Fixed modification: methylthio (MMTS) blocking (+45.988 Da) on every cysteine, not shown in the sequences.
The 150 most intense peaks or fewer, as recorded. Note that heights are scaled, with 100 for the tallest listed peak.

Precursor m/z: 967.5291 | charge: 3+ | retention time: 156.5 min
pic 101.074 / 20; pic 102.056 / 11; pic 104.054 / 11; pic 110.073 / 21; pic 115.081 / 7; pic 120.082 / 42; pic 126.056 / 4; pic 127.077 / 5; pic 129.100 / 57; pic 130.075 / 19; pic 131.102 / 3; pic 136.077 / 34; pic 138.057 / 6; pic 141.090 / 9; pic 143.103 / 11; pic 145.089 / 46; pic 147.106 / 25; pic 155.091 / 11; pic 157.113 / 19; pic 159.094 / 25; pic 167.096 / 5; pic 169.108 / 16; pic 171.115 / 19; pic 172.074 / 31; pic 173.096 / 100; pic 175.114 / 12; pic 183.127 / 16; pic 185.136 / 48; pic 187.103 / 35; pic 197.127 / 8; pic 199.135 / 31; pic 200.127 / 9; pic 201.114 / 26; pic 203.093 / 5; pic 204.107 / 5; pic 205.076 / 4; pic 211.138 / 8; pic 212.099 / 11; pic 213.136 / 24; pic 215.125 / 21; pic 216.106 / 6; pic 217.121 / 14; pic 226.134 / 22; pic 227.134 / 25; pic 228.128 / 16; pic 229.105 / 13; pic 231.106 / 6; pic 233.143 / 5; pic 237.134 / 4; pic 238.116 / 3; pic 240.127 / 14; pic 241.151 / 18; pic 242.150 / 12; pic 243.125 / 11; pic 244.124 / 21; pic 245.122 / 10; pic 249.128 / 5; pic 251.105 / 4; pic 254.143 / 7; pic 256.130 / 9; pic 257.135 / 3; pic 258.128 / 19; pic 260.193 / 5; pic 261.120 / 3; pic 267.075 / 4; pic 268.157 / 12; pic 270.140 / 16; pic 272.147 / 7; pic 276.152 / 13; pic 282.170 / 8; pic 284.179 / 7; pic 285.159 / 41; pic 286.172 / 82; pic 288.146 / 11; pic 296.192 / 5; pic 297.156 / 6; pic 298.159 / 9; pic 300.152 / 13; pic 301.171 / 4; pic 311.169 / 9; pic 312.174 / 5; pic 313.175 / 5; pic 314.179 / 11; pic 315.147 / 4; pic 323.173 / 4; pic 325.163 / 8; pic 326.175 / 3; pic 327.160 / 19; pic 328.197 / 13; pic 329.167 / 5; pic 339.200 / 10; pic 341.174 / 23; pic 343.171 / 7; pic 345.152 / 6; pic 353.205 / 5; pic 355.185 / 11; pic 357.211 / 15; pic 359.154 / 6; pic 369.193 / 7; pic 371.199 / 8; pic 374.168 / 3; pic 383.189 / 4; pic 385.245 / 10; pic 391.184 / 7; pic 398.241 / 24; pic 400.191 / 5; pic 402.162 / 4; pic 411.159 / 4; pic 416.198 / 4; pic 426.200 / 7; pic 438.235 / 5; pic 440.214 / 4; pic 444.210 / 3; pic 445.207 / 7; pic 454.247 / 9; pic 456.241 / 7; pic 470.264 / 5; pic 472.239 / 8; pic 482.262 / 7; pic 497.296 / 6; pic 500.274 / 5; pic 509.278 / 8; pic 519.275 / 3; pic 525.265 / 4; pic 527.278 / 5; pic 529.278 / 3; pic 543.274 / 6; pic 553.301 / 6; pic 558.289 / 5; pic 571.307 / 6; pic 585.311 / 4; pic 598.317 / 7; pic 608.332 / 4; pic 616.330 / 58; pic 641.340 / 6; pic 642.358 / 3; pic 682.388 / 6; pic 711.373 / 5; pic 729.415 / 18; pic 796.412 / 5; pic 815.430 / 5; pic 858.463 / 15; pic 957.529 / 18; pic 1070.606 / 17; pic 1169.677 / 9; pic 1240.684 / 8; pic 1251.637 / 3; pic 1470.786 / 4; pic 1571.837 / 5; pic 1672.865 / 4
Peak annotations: 276.152 -> y2 | 391.184 -> y3 | 519.275 -> y4 | 616.330 -> y5 | 729.415 -> y6 | 858.463 -> y7 | 957.529 -> y8 | 1070.606 -> y9 | 1169.677 -> y10 | 1470.786 -> y13 | 1571.837 -> y14 | 286.172 -> b3 | 385.245 -> b4 | 500.274 -> b5 | 571.307 -> b6 | 642.358 -> b7 | 598.317 -> y5-H2O | 300.152 -> y5-NH3(2+) | 470.264 -> y8-H2O(2+) | 482.262 -> b5-H2O | 553.301 -> b6-H2O | 711.373 -> b8-H2O | 102.056 -> Imm-E
Candidates:
  TALVDAASVSSLLTTTEAVIVELPKDEK - 90%
Modifications: none
Molecular formula: C127H218N30O46
Matched intensity: 17%
Observed mass: 2899.565 Da
Stretches of unproven order: T1-L3, S8-T14, T16-A18, E27-K28

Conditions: The sample material stems from Solanum tuberosum. Peptides were generated by digestion with trypsin. The experiment used Q Exactive as its mass spectrometer.